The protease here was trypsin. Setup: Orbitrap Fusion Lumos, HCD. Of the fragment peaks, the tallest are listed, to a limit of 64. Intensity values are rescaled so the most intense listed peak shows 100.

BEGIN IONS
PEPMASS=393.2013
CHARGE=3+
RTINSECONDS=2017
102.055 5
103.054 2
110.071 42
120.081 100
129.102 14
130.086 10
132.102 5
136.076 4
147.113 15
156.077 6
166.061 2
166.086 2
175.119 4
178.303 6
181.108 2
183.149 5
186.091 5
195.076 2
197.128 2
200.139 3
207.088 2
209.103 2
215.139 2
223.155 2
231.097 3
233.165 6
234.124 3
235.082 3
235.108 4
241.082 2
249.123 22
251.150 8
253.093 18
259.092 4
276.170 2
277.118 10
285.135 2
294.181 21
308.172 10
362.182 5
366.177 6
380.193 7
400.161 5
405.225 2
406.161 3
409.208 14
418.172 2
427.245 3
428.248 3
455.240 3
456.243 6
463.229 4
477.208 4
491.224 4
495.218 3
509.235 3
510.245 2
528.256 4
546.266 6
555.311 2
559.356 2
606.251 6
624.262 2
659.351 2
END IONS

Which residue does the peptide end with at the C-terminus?
Residue: lysine (K).

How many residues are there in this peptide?
Its length is 9 residues.

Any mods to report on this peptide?
Yes, the peptide carries deamidation on N7.

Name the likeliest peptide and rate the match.
IFEELHN(deam)FK, 99%

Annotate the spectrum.
immonium E 102.055, immonium H 110.071, immonium F 120.081, y1-H2O 129.102, y1-NH3 130.086, y1 147.113, internal LH-CO 223.155, internal EE-CO 231.097, a2 233.165, internal EE-H2O 241.082, internal FE-CO 249.123, internal LH 251.150, internal HN(deam) 253.093, internal EE 259.092, y2-H2O 276.170, internal FE 277.118, y2 294.181, internal ELH-H2O 362.182, internal LHN(deam) 366.177, internal ELH 380.193, internal HN(deam)F 400.161, internal FEE 406.161, y3 409.208, internal ELHN(deam) 495.218, internal EELH 509.235, y4-H2O 528.256, y4 546.266, y5 659.351